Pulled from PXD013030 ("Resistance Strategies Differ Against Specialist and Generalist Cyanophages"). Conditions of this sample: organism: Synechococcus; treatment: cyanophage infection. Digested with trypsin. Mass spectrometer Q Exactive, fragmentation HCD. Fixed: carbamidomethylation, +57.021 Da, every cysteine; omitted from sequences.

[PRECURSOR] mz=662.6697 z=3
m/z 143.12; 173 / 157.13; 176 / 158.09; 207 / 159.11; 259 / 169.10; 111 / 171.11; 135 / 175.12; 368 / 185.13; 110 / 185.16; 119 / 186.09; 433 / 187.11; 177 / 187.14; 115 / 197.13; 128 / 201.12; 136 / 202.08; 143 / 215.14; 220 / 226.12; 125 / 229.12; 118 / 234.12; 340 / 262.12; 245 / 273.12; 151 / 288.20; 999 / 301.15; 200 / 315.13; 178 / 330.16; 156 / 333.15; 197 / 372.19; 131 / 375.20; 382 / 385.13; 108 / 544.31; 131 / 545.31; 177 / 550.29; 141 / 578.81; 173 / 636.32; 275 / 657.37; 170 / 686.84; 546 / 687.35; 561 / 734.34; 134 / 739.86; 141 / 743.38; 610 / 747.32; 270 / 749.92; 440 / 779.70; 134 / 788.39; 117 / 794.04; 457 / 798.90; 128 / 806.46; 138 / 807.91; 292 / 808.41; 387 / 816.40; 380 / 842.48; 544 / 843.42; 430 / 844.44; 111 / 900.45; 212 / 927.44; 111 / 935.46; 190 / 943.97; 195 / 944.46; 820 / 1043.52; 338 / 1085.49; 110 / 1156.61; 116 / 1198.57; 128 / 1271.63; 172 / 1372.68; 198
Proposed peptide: VSNAELTDLVQEHFDLR
ID confidence: 0.99
Modified residues: none
Formula: C86H136N24O30
Precursor mass error: +0.9 ppm
Share of listed intensity explained: 66%
Measured neutral mass: 1984.987 Da
Order not shown by the fragments: F14-D15
Ion assignments:
m/z 143.12; 173 <?> / 157.13; 176 <?> / 158.09; 207 <y1-17> / 159.11; 259 <a2> / 169.10; 111 <b2-18> / 171.11; 135 <?> / 175.12; 368 <y1> / 185.13; 110 <?> / 185.16; 119 <?> / 186.09; 433 <int NA> / 187.11; 177 <b2> / 187.14; 115 <int LT-28> / 197.13; 128 <int LT-18> / 201.12; 136 <int DL-28> / 202.08; 143 <int SN> / 215.14; 220 <int LT> / 226.12; 125 <?> / 229.12; 118 <int DL> / 234.12; 340 <?> / 262.12; 245 <?> / 273.12; 151 <int SNA> / 288.20; 999 <y2> / 301.15; 200 <b3> / 315.13; 178 <int NAE> / 330.16; 156 <int LTD> / 333.15; 197 <?> / 372.19; 131 <b4> / 375.20; 382 <?> / 385.13; 108 <?> / 544.31; 131 <?> / 545.31; 177 <?> / 550.29; 141 <y4> / 578.81; 173 <y9(2+)> / 636.32; 275 <y10(2+)> / 657.37; 170 <?> / 686.84; 546 <y11(2+)> / 687.35; 561 <y5> / 734.34; 134 <?> / 739.86; 141 <?> / 743.38; 610 <y12(2+)> / 747.32; 270 <?> / 749.92; 440 <?> / 779.70; 134 <?> / 788.39; 117 <?> / 794.04; 457 <?> / 798.90; 128 <y13-18(2+)> / 806.46; 138 <?> / 807.91; 292 <y13(2+)> / 808.41; 387 <y13(2+) isotope> / 816.40; 380 <y6> / 842.48; 544 <?> / 843.42; 430 <y14(2+)> / 844.44; 111 <?> / 900.45; 212 <y15(2+)> / 927.44; 111 <?> / 935.46; 190 <y16-17(2+)> / 943.97; 195 <y16(2+)> / 944.46; 820 <y7> / 1043.52; 338 <y8> / 1085.49; 110 <?> / 1156.61; 116 <y9> / 1198.57; 128 <?> / 1271.63; 172 <y10> / 1372.68; 198 <y11>